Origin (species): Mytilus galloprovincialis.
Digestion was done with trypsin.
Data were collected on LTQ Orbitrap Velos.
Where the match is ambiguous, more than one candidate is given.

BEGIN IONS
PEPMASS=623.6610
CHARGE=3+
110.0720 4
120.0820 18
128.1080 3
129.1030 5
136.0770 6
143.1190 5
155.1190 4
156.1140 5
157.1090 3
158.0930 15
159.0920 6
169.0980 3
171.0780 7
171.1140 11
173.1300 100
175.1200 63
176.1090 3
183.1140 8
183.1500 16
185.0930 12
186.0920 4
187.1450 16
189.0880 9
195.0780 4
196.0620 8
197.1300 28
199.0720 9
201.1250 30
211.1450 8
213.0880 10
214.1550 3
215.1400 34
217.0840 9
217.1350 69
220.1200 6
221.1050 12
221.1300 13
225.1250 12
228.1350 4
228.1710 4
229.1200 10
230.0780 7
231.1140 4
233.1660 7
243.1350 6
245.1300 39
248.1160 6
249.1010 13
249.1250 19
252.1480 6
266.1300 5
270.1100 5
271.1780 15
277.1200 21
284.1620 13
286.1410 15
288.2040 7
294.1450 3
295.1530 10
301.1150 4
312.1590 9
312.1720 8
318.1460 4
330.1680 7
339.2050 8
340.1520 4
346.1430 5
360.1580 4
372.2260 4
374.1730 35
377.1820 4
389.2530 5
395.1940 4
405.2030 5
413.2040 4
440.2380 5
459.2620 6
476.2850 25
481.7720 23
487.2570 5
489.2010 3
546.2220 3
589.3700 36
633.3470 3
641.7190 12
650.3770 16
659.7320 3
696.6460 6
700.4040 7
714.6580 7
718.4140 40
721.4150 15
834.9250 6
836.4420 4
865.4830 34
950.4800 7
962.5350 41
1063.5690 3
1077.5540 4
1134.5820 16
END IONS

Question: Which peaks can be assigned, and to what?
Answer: 175.1200: y1, 440.2380: y3, 650.3770: y5, 721.4150: y6, 836.4420: y7, 950.4800: y8, 1063.5690: y9, 834.9250: y14(2+), 201.1250: b2, 330.1680: b3, 157.1090: y1-18, 158.0930: y1-17, 295.1530: y2-17, 633.3470: y5-17, 183.1140: b2-18, 312.1590: b3-18, 173.1300: a2, 301.1150: int. NDA, 339.2050: int. PIQ, 110.0720: H immonium, 120.0820: F immonium

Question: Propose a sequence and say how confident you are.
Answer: TVELDTFLNDAPIQHR 0.99

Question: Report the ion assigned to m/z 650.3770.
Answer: m/z 650.3770 is assigned as y5, that is, the last 5 residues (PIQHR), charge 1+.

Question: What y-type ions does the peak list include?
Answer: y1, y3, y5, y6, y7, y8, y9 and y14.

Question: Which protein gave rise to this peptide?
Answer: Actin-modulator (MGAL_10B002664, A0A8B6D0L8), residues 113 to 128.

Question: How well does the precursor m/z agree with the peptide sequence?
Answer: The m/z should be 623.6549 in theory, so the error is +9.8 ppm.